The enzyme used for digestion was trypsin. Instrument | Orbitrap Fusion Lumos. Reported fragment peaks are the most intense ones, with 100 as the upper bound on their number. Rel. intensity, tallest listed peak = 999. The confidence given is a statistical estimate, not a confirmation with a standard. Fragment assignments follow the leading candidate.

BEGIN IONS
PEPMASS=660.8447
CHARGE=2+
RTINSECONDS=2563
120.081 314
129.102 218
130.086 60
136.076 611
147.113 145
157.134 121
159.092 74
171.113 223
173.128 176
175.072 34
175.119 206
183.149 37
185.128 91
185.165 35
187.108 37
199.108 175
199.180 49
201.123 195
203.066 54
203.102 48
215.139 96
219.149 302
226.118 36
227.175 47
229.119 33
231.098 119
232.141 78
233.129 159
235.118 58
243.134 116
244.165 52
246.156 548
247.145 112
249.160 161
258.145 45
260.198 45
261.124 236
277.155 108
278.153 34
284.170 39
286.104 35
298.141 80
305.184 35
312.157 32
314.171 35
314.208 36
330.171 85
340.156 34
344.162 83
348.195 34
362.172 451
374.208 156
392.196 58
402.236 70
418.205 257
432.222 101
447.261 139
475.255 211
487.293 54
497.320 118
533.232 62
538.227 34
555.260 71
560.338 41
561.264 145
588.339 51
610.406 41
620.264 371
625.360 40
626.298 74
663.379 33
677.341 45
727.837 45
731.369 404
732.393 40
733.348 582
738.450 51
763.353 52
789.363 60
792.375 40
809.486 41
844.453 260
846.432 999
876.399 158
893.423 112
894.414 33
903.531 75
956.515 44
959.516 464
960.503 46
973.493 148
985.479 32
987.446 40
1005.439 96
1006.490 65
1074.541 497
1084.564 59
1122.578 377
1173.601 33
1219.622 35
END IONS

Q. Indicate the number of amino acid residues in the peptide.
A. Residue count: 12.

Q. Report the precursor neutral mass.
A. 1319.675 Da, i.e. (m/z − 1.00728) × 2.

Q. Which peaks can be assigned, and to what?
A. 175.119 [y1], 232.141 [y2], 432.222 [y4], 561.264 [y5], 731.369 [y7], 844.453 [y8], 973.493 [y9], 1074.541 [y10], 1173.601 [y11], 247.145 [b2], 348.195 [b3], 960.503 [b9], 219.149 [a2], 314.171 [ELA internal], 120.081 [Imm-F]

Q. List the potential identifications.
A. FVTELAVEAEGR (almost certain, 99%)